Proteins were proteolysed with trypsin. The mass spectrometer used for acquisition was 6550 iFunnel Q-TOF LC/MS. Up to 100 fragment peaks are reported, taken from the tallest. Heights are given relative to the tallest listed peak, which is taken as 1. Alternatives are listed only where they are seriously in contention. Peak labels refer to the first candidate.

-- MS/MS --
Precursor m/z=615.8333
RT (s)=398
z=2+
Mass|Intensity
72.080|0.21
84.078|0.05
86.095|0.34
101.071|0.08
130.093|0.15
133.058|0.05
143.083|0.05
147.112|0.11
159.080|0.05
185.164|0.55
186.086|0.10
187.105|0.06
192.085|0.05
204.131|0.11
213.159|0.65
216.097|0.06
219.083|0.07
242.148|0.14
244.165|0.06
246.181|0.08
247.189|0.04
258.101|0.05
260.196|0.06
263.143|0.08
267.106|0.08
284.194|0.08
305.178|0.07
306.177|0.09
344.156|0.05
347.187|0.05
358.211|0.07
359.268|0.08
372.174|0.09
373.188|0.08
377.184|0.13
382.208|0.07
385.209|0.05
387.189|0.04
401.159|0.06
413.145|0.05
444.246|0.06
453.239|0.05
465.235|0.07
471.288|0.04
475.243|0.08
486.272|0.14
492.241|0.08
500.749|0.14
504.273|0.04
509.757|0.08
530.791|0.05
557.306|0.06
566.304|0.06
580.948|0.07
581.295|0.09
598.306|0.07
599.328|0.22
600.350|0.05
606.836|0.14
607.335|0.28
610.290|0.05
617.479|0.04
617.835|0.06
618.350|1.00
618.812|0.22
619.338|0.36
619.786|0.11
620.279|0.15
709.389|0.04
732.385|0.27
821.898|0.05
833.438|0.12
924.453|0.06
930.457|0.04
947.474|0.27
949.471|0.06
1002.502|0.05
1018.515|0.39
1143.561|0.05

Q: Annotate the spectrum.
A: y1 = 147.112, y2 = 204.131, y3 = 305.178, y5 = 504.273, y7 = 732.385, y8 = 833.438, y9 = 947.474, y10 = 1018.515, y10(2+) = 509.757, y11(2+) = 566.304, b2 = 213.159, b3 = 284.194, y2-NH3 = 187.105, y4-H2O = 358.211, y5-H2O = 486.272, y9-NH3 = 930.457, y9-H2O(2+) = 465.235, y10-H2O(2+) = 500.749, y11-H2O(2+) = 557.306, b7-H2O = 709.389, a2 = 185.164, prec-H2O(2+) = 606.836, prec-NH3(2+) = 607.335, internal AN = 186.086, internal NT = 216.097, immonium V = 72.080, immonium L/I = 86.095, immonium Q = 101.071

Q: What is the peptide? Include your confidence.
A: VLANTLDQATGK
Match probability: 99%
Competing matches: none in contention

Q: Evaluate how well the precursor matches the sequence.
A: The expected m/z is 615.8381, making the error -7.7 ppm.

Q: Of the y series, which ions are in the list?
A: y1, y2, y3, y5, y7, y8, y9, y10 and y11.

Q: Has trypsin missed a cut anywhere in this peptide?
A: None.

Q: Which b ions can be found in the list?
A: b2 and b3.